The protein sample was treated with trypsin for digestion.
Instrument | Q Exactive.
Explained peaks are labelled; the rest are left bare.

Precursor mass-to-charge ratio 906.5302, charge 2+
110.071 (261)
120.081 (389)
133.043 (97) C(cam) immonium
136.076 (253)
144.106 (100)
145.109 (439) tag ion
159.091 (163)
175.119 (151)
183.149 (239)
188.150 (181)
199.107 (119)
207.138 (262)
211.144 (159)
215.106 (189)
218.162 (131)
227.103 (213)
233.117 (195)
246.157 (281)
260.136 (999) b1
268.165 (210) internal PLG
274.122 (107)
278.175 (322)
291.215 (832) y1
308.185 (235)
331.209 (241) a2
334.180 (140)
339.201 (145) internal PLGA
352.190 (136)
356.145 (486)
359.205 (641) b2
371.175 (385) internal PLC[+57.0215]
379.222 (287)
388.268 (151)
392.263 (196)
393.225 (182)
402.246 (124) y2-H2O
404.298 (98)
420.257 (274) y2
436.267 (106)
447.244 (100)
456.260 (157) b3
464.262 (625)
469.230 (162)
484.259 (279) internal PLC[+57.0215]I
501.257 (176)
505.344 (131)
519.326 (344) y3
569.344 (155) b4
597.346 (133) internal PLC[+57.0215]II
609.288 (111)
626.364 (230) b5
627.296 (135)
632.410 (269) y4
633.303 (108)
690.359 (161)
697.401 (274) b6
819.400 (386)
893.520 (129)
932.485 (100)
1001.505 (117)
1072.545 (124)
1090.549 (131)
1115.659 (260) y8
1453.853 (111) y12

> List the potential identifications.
{"[+144.1021]-DVPLGAPLC[+57.0215]IIVEK[+144.1021]": "high, 99%"}

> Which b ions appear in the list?
b1, b2, b3, b4, b5 and b6.

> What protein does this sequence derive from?
Dihydrolipoyllysine-residue acetyltransferase component of pyruvate dehydrogenase complex, mitochondrial (Dlat, Q8BMF4), residues 282 to 295.

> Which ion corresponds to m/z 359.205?
m/z 359.205 is due to b2, that is, the first 2 residues (DV), charge 1+.

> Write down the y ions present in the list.
y1, y2, y3, y4, y8 and y12.